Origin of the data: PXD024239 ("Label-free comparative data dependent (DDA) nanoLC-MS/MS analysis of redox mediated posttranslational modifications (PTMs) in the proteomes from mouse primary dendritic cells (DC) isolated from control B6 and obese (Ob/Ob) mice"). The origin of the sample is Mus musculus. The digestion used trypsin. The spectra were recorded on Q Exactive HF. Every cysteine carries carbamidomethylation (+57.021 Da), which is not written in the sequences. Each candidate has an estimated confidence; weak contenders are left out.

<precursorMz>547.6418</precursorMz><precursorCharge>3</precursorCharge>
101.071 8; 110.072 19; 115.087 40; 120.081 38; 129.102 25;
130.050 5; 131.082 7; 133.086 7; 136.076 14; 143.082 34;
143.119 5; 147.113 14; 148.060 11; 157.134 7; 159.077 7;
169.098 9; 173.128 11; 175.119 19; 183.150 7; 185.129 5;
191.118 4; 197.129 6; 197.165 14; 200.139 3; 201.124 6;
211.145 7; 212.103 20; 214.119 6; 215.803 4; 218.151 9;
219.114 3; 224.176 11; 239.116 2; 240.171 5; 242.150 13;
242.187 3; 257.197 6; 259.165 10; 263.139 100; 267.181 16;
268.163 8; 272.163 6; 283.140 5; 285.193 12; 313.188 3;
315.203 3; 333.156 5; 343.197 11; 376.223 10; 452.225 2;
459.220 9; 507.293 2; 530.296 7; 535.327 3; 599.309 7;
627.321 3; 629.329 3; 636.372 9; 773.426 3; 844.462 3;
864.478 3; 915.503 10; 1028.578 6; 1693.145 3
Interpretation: AAASALQIAAHTAFVAK
Confidence: 0.99
Close rivals: -
Modifications: none
Chemical formula: C74H121N21O21
Theoretical neutral mass: 1639.9046 Da
Precursor mass error: -0.6 ppm
Matched intensity: 39%
Backbone bonds with an ion: 10 of 16
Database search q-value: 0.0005
Source protein: Lamina-associated polypeptide 2, isoforms alpha/zeta (Tmpo, Q61033)
Measured neutral mass: 1639.904 Da
Termini: one end was not made by the enzyme
Stretches of unproven order: S4-Q7, A13-V15
Fragment ions: y1+ +K at 147.113, y2+ +A at 218.151, y5+ +AFV at 535.327, y5++ at 268.163, y6+ +T at 636.372, y7+ +H at 773.426, y8+ +A at 844.462, y9+ +A at 915.503, y10+ +I at 1028.578, b2+ +AA at 143.082, b3+ +A at 214.119, y1-H2O+ at 129.102, y2-H2O+ at 200.139, y2-NH3+ at 201.124, b4-H2O+ at 283.140, a2+ at 115.087, internal ALQ at 313.188, internal ASAL at 343.197, immonium Q at 101.071, immonium H at 110.072, immonium F at 120.081